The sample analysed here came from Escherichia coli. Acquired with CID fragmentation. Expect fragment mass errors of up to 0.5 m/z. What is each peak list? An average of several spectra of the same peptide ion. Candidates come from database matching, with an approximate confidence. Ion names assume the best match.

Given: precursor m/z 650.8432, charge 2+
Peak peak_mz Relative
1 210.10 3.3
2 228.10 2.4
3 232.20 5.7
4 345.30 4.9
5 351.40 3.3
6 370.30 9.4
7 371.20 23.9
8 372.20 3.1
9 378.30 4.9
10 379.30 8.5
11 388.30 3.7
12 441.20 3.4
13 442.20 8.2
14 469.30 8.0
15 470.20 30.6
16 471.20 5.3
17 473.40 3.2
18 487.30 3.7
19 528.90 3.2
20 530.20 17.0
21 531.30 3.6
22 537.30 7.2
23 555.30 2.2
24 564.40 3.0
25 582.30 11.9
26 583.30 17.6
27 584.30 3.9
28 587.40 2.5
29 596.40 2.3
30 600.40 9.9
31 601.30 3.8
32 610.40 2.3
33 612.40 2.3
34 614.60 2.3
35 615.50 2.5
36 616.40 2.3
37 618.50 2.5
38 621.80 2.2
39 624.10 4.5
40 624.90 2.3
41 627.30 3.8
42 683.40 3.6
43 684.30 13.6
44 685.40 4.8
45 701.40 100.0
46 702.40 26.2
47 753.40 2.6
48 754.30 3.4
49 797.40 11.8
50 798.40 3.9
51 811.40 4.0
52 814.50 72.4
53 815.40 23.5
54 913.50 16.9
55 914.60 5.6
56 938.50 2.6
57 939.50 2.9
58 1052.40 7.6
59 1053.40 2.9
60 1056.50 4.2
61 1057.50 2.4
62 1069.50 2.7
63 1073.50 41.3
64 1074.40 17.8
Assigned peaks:
ion	m/z
y2 +GR	232.20
y3 +L	345.30
y4 +Q	473.40
y5 +G	530.20
y7 +GN	701.40
y8 +L	814.50
y9 +V	913.50
y10 +C(+57.02)	1073.50
y10^2	537.30
b2 +QV	228.10
b3 +C(+57.02)	388.30
b4 +V	487.30
b5 +L	600.40
b10	1069.50
y7-H2O	683.40
y7-NH3	684.30
y8-NH3	797.40
b2-H2O	210.10
b3-H2O	370.30
b3-NH3	371.20
b4-H2O	469.30
b4-NH3	470.20
b5-H2O	582.30
b5-NH3	583.30
b7-H2O	753.40
b7-NH3	754.30
b8-NH3	811.40
b9-H2O	938.50
b9-NH3	939.50
b3-NH3 13C	372.20
b4-NH3 13C	471.20
y5 13C	531.30
b5-NH3 13C	584.30
b5 13C	601.30
y7-NH3 13C	685.40
y7 13C	702.40
y8-NH3 13C	798.40
y8 13C	815.40
y9 13C	914.60
y10 13C	1074.40
Ranking:
1. QVC(+57.02)VLGNGQLGR (confidence 99%)
PTMs: carbamidomethylation on C3
Chemical formula: C53H93N19O17S
Calculated monoisotopic mass: 1299.6718 Da
Matched intensity: 86%
Protein: N5-carboxyaminoimidazole ribonucleotide synthase (purK, P09029)
Position in protein: 3-14
Taxon: Escherichia coli
Order not shown by the fragments: Q1-V2, G6-N7, G11-R12